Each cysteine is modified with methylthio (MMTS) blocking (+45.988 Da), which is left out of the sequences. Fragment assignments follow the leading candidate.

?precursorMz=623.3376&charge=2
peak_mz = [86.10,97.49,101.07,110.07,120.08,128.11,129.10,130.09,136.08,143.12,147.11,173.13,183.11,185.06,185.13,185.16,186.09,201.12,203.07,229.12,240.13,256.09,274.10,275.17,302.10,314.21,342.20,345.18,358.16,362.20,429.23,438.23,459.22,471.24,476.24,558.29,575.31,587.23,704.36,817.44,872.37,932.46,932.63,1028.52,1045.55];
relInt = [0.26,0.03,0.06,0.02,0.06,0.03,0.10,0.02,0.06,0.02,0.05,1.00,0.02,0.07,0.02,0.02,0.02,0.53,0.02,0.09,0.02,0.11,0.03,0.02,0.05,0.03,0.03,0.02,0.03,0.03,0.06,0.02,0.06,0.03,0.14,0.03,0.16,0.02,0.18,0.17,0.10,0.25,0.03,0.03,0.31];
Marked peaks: imm(L/I) 86.10 | y1-18 129.10 | y1-17 130.09 | y1 147.11 | a2 173.13 | b2-18 183.11 | b2 201.12 | internal LD 229.12 | b3 314.21 | internal LDL 342.20 | y3-17 345.18 | internal DLE 358.16 | y3 362.20 | b4 429.23 | y4-17 459.22 | internal LDLE 471.24 | y4 476.24 | y5-17 558.29 | y5 575.31 | y6 704.36 | y7 817.44 | y8 932.46 | y9-17 1028.52 | y9 1045.55
Sequence: TVLDLEVNNTK (confidence 99%)
Modifications: none; Formula: C53H92N14O20; Mass error: -0.5 ppm; Explained intensity: 82%; Bond coverage: 8 of 10; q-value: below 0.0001; Protein: Phospholipid-transporting ATPase DNF1 (DNF1, P32660); Protein positions: 266-276; Taxon: Saccharomyces cerevisiae; Observed mass: 1244.661 Da

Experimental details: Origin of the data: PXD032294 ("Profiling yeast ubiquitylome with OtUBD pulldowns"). Sample origin: Saccharomyces cerevisiae. Sample conditions: material: whole cell lysate, affinity pulldown eluate; medium: YPD; time: mid-exponential phase. Protease for the digest: trypsin. MS instrument: Q Exactive.